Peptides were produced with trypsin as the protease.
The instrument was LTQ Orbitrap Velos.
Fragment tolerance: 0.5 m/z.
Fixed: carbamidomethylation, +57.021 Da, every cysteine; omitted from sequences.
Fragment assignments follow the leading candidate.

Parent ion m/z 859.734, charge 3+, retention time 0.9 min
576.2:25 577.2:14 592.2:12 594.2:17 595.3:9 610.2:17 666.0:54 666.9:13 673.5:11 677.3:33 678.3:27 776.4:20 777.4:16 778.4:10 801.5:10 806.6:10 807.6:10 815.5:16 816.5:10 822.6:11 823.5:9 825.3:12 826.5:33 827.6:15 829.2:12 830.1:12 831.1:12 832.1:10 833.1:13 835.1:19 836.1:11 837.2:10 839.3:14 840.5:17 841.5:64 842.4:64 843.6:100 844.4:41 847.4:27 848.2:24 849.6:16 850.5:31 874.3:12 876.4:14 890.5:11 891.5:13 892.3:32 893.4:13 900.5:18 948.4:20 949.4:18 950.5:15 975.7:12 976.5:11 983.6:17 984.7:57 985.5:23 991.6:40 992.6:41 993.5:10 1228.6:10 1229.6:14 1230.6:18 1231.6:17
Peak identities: y5 at 576.2 | y6 at 677.3 | y7 at 776.4 | y8 at 847.4 | y9 at 948.4 | y13²⁺ at 666.0 | y17²⁺ at 843.6 | y18²⁺ at 900.5 | y20²⁺ at 992.6 | b5 at 594.2 | b8 at 892.3 | b16²⁺ at 815.5 | b8-H2O at 874.3 | b12-H2O at 1229.6 | b8 iso1 at 893.4
Assignment: VTETYP(+15.99)ANPNGSPDGITAVTTENGR
Reliability: less likely
Neutral mass: 2576.180 Da